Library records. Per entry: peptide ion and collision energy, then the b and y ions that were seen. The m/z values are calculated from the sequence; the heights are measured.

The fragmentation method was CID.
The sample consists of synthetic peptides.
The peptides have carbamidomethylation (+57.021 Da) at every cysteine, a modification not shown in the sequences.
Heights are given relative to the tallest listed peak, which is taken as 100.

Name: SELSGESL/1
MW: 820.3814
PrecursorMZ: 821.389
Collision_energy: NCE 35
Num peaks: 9
330.166 8 b3
348.177 2 y3
405.198 3 y4
417.198 12 b4
474.219 20 b5
492.230 31 y5
603.262 100 b6
605.314 57 y6
690.294 74 b7

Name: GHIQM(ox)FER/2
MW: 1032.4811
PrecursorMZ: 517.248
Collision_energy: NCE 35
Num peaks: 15
175.119 13 y1
195.088 64 b2
304.162 4 y2
308.172 45 b3
420.208 4 y6++
430.192 1 b7++
436.230 13 b4
451.230 10 y3
488.737 17 y7++
583.266 13 b5
598.265 19 y4
726.324 71 y5
730.334 3 b6
839.408 100 y6
859.377 22 b7

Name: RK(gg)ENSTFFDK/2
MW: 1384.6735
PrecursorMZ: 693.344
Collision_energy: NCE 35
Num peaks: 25
262.140 32 y2
365.186 2 b5++
372.682 3 y6++
399.246 10 b2
409.208 50 y3
415.709 3 b6++
429.703 6 y7++
489.244 11 b7++
494.225 6 y8++
528.289 22 b3
556.277 39 y4
562.778 11 b8++
615.293 19 y9++
620.291 47 b9++
642.332 36 b4
657.324 30 y5
729.364 21 b5
744.356 13 y6
830.411 39 b6
858.399 20 y7
977.480 78 b7
987.442 3 y8
1124.548 76 b8
1229.580 6 y9
1239.575 100 b9

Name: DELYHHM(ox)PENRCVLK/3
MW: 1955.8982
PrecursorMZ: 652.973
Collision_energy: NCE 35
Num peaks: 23
245.077 28 b2
260.197 3 y2
358.161 19 b3
359.265 6 y3
395.224 22 y6++
471.692 6 b7++
508.271 25 y8++
521.224 8 b4
581.789 39 y9++
641.761 14 b10++
658.283 8 b5
718.848 100 y11++
719.812 22 b11++
789.440 8 y6
795.342 14 b6
799.827 6 b12++
800.380 78 y12++
849.362 25 b13++
856.922 42 y13++
905.904 72 b14++
942.377 8 b7
1015.535 19 y8
1168.473 6 b9

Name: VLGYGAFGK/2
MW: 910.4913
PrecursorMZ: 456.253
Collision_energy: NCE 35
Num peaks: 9
213.160 27 b2
270.181 3 b3
351.203 1 y3
406.719 4 y8++
433.245 3 b4
479.261 9 y5
642.325 5 y6
699.346 100 y7
812.430 7 y8

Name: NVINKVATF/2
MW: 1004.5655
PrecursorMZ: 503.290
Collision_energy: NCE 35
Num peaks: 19
166.086 24 y1
214.119 38 b2
267.134 20 y2
285.174 2 b5++
327.203 15 b3
338.171 8 y3
370.227 1 b7++
396.734 6 y7++
420.751 42 b8++
437.239 8 y4
441.246 8 b4
446.269 32 y8++
565.334 4 y5
569.341 3 b5
668.409 6 b6
679.377 35 y6
739.446 17 b7
792.461 100 y7
840.494 43 b8

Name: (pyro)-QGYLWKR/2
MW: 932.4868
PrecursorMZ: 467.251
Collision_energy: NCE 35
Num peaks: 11
175.119 22 y1
301.692 13 y4++
303.214 58 y2
332.124 9 b3
383.224 11 y5++
411.735 2 y6++
445.208 18 b4
489.293 100 y3
602.377 14 y4
631.287 18 b5
765.441 1 y5